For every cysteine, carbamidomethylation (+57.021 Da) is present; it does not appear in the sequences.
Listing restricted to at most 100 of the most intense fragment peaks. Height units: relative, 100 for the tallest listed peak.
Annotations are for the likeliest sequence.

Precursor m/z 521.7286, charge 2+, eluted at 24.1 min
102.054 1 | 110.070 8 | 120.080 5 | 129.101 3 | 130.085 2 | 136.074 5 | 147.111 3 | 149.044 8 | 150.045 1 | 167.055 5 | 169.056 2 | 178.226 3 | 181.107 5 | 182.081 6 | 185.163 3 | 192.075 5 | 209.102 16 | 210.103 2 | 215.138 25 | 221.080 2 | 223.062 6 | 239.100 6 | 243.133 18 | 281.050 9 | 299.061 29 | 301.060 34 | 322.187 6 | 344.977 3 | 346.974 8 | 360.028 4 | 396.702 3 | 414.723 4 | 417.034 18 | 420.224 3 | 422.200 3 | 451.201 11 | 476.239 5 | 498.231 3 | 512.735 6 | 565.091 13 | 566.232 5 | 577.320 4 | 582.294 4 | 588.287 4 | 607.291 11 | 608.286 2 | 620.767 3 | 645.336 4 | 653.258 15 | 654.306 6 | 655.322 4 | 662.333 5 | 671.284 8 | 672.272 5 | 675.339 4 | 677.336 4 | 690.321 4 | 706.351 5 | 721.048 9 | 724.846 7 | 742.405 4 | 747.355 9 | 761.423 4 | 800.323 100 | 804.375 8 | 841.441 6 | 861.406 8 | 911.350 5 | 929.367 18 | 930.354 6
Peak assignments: {"y1+ +K": 147.111, "y4+ +CGS": 451.201, "y5+ +D": 566.232, "y6+ +S": 653.258, "y7+ +F": 800.323, "y8+ +E": 929.367, "b2+ +LE": 243.133, "y1-H2O+": 129.101, "y1-NH3+": 130.085, "y8-H2O+": 911.350, "a2+": 215.138, "imm. E": 102.054, "imm. F": 120.080}
Interpretation: LEFSDCGSK (0.99)
PTMs: only the fixed ones; Monoisotopic mass: 1041.4437 Da; Precursor error: -1.0 ppm; Bonds covered: 6 of 8; Observed mass: 1041.443 Da; Peptide ends: one end was not made by the enzyme; Order not shown by the fragments: C6-S8

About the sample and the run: The biological material was derived from Drosophila melanogaster. Sample conditions: strain: S2 cells; material: nuclear extract; extract: immunoprecipitation eluate. The digestion used trypsin. The instrument used was Orbitrap Fusion Lumos.